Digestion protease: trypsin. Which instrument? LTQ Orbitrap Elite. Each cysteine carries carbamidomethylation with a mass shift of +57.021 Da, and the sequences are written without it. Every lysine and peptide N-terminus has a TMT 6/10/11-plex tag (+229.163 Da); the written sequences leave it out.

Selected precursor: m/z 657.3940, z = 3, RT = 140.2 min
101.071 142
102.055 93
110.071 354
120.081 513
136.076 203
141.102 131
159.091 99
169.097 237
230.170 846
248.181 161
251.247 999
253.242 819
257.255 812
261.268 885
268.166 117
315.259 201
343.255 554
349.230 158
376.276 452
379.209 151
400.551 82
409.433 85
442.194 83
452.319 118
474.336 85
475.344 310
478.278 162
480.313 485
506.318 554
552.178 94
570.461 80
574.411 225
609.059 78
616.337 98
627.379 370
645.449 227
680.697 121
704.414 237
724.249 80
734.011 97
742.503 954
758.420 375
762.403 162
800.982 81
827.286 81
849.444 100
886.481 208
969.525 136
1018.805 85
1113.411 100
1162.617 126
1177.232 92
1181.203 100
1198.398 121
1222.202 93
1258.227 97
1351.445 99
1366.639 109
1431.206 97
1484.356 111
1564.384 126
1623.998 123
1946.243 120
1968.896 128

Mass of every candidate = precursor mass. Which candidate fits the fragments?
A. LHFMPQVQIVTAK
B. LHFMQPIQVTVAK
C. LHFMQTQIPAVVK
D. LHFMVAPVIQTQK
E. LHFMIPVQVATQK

Answer: C (LHFMQTQIPAVVK).

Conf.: almost certain
Peak labels: 101.071: immonium Q; 110.071: immonium H; 120.081: immonium F; 230.170: intact tag; 268.166: PAV internal; 315.259: a1; 343.255: b1; 376.276: y1; 452.319: a2; 475.344: y2; 480.313: b2; 574.411: y3; 627.379: b3; 645.449: y4; 742.503: y5; 758.420: b4; 886.481: b5; 969.525: b6-H2O